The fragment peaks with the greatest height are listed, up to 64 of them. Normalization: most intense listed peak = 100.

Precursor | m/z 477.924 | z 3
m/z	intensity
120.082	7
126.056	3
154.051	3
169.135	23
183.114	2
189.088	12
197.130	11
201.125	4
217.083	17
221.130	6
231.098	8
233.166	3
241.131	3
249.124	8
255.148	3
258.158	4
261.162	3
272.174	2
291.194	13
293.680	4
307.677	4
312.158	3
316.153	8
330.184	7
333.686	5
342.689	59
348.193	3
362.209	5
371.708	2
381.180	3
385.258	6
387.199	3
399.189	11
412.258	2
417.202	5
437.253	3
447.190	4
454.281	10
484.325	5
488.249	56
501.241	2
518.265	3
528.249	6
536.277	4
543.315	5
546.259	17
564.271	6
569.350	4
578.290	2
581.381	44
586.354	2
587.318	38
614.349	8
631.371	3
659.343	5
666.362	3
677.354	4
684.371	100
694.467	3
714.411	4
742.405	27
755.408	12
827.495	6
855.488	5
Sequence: SEVTFLAPVTRPD
ID confidence: very high
Mods: none
Formula: C64H102N16O21
Monoisotopic mass: 1430.7405 Da
Bonds covered: 10 of 12
Protein match: Oxaloacetate tautomerase FAHD2A, mitochondrial (FAHD2A, Q96GK7)
Protein positions: 94-106
Protein's organism: Homo sapiens
Stretches of unproven order: S1-E2, P12-D13
Ion assignments:
231.098,y2
387.199,y3
488.249,y4
587.318,y5
684.371,y6
342.689,y6^2
755.408,y7
217.083,b2
316.153,b3
417.202,b4
564.271,b5
677.354,b6
666.362,y6-18
333.686,y6-18^2
399.189,b4-18
546.259,b5-18
659.343,b6-18
189.088,a2
536.277,a5
169.135,internal PV-28
183.114,internal VT-18
197.130,internal PV
201.125,internal VT
221.130,internal TF-28
233.166,internal FL-28
249.124,internal TF
258.158,internal TR
261.162,internal FL
330.184,internal VTF-18
348.193,internal VTF
362.209,internal TFL
454.281,internal PVTR
120.082,imm. F

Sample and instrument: Source organism: Homo sapiens. The fragmentation method was HCD.